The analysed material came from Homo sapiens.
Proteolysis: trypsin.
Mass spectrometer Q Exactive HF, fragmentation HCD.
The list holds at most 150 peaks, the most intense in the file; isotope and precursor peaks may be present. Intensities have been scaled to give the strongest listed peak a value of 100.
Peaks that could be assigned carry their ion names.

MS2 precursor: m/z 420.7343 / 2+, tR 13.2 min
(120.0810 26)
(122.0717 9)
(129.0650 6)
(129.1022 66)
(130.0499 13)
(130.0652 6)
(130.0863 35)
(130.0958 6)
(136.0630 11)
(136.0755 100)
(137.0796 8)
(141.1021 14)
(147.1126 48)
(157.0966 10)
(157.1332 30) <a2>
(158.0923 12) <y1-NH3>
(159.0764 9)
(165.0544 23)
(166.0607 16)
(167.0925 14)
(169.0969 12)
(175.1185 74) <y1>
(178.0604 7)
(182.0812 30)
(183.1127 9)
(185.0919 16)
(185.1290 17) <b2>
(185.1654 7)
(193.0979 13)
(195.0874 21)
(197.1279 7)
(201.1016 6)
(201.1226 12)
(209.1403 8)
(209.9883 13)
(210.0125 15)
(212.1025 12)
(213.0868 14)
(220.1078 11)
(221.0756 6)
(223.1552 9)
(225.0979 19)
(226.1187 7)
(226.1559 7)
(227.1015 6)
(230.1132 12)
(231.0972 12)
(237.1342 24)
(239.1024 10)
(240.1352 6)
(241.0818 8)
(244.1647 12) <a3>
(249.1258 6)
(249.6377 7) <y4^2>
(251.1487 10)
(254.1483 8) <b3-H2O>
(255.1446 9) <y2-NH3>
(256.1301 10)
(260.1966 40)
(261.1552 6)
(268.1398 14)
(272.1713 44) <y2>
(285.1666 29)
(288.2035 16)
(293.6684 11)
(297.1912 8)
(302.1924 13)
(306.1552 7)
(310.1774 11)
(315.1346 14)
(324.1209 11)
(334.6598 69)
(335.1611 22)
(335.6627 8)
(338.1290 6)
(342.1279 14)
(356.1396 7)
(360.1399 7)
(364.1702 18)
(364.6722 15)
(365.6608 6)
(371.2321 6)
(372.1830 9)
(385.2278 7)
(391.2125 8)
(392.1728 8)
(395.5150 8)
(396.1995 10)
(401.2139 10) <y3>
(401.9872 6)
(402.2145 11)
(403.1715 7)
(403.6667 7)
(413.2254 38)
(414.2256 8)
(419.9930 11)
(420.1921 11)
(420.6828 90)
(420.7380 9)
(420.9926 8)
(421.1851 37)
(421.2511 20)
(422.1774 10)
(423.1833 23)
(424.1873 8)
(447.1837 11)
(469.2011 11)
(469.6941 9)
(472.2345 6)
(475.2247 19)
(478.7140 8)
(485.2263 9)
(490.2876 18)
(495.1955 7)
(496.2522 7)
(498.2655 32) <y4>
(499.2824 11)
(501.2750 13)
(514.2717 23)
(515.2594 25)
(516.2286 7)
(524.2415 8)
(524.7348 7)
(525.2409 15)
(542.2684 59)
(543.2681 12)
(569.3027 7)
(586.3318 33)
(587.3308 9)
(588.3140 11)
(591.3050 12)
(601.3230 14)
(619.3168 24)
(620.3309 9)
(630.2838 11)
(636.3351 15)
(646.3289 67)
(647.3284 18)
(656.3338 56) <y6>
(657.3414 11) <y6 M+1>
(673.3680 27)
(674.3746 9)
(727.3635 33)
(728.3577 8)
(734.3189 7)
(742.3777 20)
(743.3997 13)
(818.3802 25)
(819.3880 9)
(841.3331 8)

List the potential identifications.
IASAPEPR
Probability: 99%
Next best: nothing close

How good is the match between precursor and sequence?
Error +4.7 ppm vs. calculated m/z 420.7323.